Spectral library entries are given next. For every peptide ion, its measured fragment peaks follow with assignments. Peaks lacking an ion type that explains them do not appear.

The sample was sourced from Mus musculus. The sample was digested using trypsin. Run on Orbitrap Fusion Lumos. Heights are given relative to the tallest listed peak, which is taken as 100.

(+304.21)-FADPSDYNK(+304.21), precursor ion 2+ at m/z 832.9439
-----
m/z 120.081, ab 2, annotation immonium F
m/z 136.076, ab 2, annotation immonium Y
m/z 300.119, ab 5, annotation internal-DPS
m/z 305.215, ab 26, annotation cleaved tag
m/z 424.289, ab 14, annotation a1+
m/z 451.320, ab 23, annotation y1+
m/z 452.283, ab 29, annotation b1+
m/z 495.325, ab 2, annotation a2+
m/z 523.321, ab 13, annotation b2+
m/z 565.364, ab 18, annotation y2+
m/z 577.228, ab 3, annotation internal-PSDYN
m/z 638.347, ab 100, annotation b3+
m/z 728.427, ab 23, annotation y3+
m/z 824.435, ab 4, annotation prec-NH3++
m/z 843.453, ab 6, annotation y4+
m/z 930.488, ab 5, annotation y5+
m/z 937.460, ab 21, annotation b6+
m/z 1009.530, ab 3, annotation y6-H2O+
m/z 1010.516, ab 7, annotation y6-NH3+
m/z 1027.538, ab 72, annotation y6+
m/z 1100.527, ab 3, annotation b7+
m/z 1142.568, ab 5, annotation y7+
m/z 1213.603, ab 7, annotation y8+
-----
Confidence in the match: 99%

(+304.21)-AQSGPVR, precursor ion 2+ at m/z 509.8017
-----
m/z 112.086, ab 5, annotation immonium R-NH3
m/z 158.092, ab 9, annotation y1-NH3+
m/z 169.133, ab 20, annotation internal-PV-CO
m/z 175.118, ab 84, annotation y1+
m/z 197.128, ab 10, annotation internal-PV
m/z 242.113, ab 7, annotation internal-SGP
m/z 254.149, ab 5, annotation internal-GPV
m/z 305.213, ab 12, annotation cleaved tag
m/z 348.256, ab 13, annotation a1+
m/z 354.212, ab 26, annotation y3-NH3+
m/z 371.240, ab 8, annotation y3+
m/z 376.251, ab 22, annotation b1+
m/z 411.234, ab 23, annotation y4-NH3+
m/z 428.260, ab 12, annotation y4+
m/z 498.263, ab 5, annotation y5-NH3+
m/z 504.309, ab 17, annotation b2+
m/z 515.292, ab 12, annotation y5+
m/z 591.341, ab 19, annotation b3+
m/z 625.338, ab 5, annotation y6-H2O+
m/z 630.352, ab 42, annotation b4-H2O+
m/z 643.350, ab 12, annotation y6+
m/z 648.362, ab 100, annotation b4+
m/z 745.415, ab 5, annotation b5+
-----
Confidence in the match: 99%

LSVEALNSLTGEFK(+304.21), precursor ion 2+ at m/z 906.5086
-----
m/z 120.081, ab 7, annotation immonium F
m/z 157.133, ab 6, annotation internal-AL-CO
m/z 159.112, ab 14, annotation internal-SV-CO
m/z 169.097, ab 4, annotation internal-SV-H2O
m/z 173.092, ab 4, annotation internal-EA-CO
m/z 173.128, ab 11, annotation a2+
m/z 183.112, ab 10, annotation b2-H2O+
m/z 185.128, ab 6, annotation internal-AL
m/z 187.107, ab 21, annotation internal-SV
m/z 201.086, ab 20, annotation internal-EA
m/z 201.123, ab 22, annotation b2+
m/z 228.134, ab 13, annotation internal-LN
m/z 229.118, ab 28, annotation internal-VE
m/z 282.181, ab 31, annotation b3-H2O+
m/z 288.119, ab 4, annotation internal-TGE
m/z 296.161, ab 7, annotation internal-EAL-H2O
m/z 300.155, ab 22, annotation internal-VEA
m/z 305.214, ab 25, annotation cleaved tag
m/z 314.171, ab 16, annotation internal-EAL
m/z 316.150, ab 19, annotation internal-SVE
m/z 386.203, ab 5, annotation internal-ALNS
m/z 387.187, ab 34, annotation internal-SVEA
m/z 401.240, ab 6, annotation a4+
m/z 411.222, ab 8, annotation b4-H2O+
m/z 413.238, ab 4, annotation internal-VEAL
m/z 429.233, ab 11, annotation b4+
m/z 451.319, ab 100, annotation y1+
m/z 472.277, ab 7, annotation a5+
m/z 482.261, ab 23, annotation b5-H2O+
m/z 500.271, ab 21, annotation b5+
m/z 595.343, ab 7, annotation b6-H2O+
m/z 598.388, ab 74, annotation y2+
m/z 613.353, ab 4, annotation b6+
m/z 709.422, ab 6, annotation y3-H2O+
m/z 727.430, ab 16, annotation y3+
m/z 766.446, ab 4, annotation y4-H2O+
m/z 784.452, ab 70, annotation y4+
m/z 867.490, ab 9, annotation y5-H2O+
m/z 885.498, ab 76, annotation y5+
m/z 998.584, ab 24, annotation y6+
m/z 1085.615, ab 29, annotation y7+
m/z 1182.641, ab 15, annotation y8-NH3+
m/z 1199.656, ab 22, annotation y8+
m/z 1295.724, ab 4, annotation y9-NH3+
m/z 1383.767, ab 5, annotation y10+
-----
Confidence in the match: 99%

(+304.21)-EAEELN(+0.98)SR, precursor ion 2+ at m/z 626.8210
-----
m/z 158.092, ab 2, annotation y1-NH3+
m/z 175.119, ab 7, annotation y1+
m/z 244.140, ab 2, annotation y2-H2O+
m/z 262.151, ab 100, annotation y2+
m/z 305.215, ab 2, annotation cleaved tag
m/z 330.130, ab 1, annotation internal-AEE
m/z 359.166, ab 2, annotation y3-H2O+
m/z 377.177, ab 7, annotation y3+
m/z 406.261, ab 1, annotation a1+
m/z 434.257, ab 7, annotation b1+
m/z 490.262, ab 4, annotation y4+
m/z 505.293, ab 3, annotation b2+
m/z 606.342, ab 2, annotation a3+
m/z 619.303, ab 2, annotation y5+
m/z 634.336, ab 5, annotation b3+
m/z 735.383, ab 2, annotation a4+
m/z 763.378, ab 11, annotation b4+
m/z 819.381, ab 2, annotation y7+
m/z 876.461, ab 4, annotation b5+
m/z 991.489, ab 18, annotation b6+
-----
Confidence in the match: 99%